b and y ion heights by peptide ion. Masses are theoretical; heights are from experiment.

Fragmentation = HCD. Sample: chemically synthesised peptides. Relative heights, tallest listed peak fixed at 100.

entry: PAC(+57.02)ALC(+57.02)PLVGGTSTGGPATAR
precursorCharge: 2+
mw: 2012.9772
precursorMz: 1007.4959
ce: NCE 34
mz: [169.097, 175.119, 329.128, 400.165, 513.249, 629.337, 671.360, 673.280, 975.485, 1032.507, 1131.575, 1244.659, 1341.712, 1501.743, 1614.827, 1685.864]
relInt: [6, 15, 32, 34, 17, 6, 2, 9, 13, 58, 15, 7, 100, 37, 8, 6]
label: ["b2", "y1", "b3", "b4", "b5", "y7", "y15++", "b6", "y11", "y12", "y13", "y14", "y15", "y16", "y17", "y18"]

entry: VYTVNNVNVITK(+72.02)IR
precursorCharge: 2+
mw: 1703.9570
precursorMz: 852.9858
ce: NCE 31
mz: [175.119, 263.139, 288.203, 364.187, 458.285, 463.255, 488.319, 589.367, 691.341, 702.451, 790.409, 801.519, 803.452, 915.562, 1003.521, 1014.631, 1128.674, 1242.716, 1341.785, 1442.833]
relInt: [100, 33, 14, 48, 4, 6, 10, 30, 6, 37, 13, 27, 2, 70, 2, 28, 28, 65, 17, 13]
label: ["y1", "b2", "y2", "b3", "y7++", "b4", "y3", "y4", "b6", "y5", "b7", "y6", "y13++", "y7", "b9", "y8", "y9", "y10", "y11", "y12"]

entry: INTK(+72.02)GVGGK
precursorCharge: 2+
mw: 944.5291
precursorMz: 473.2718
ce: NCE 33
mz: [147.113, 204.134, 228.134, 261.156, 309.184, 329.182, 359.708, 360.224, 416.730, 417.246, 586.320, 617.362, 718.409, 832.452]
relInt: [11, 13, 35, 61, 1, 6, 8, 16, 2, 92, 1, 47, 100, 98]
label: ["y1", "y2", "b2", "y3", "y6++", "b3", "y7++", "y4", "y8++", "y5", "b5", "y6", "y7", "y8"]

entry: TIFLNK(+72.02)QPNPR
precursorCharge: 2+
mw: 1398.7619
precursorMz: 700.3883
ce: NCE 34
mz: [175.119, 215.139, 272.172, 362.207, 386.215, 406.225, 463.246, 475.292, 483.267, 519.788, 589.334, 593.322, 611.326, 613.332, 789.451, 811.442, 917.509, 925.485, 1038.569, 1185.637]
relInt: [22, 61, 23, 30, 4, 2, 3, 2, 96, 2, 2, 7, 41, 1, 4, 44, 1, 100, 63, 85]
label: ["y1", "b2", "y2", "b3", "y3", "y6++", "y7++", "b4", "y4", "y8++", "b5", "y9++", "y5", "b10++", "b6", "y6", "b7", "y7", "y8", "y9"]

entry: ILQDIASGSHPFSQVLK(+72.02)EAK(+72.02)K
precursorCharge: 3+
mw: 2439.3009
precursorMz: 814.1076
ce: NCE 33
mz: [147.113, 227.175, 347.229, 355.234, 418.266, 470.261, 547.309, 747.425, 778.428, 850.454, 860.509, 885.468, 893.970, 929.489, 959.577, 986.031, 1043.544, 1087.636, 1107.574, 1174.668, 1321.736, 1418.789]
relInt: [28, 54, 34, 17, 36, 35, 52, 37, 11, 14, 39, 8, 36, 72, 17, 37, 50, 9, 33, 18, 8, 100]
label: ["y1", "b2", "y2", "b3", "y3", "b4", "y4", "y5", "y12++", "y14++", "y6", "b9", "y15++", "y16++", "y7", "y17++", "y18++", "y8", "y19++", "y9", "y10", "y11"]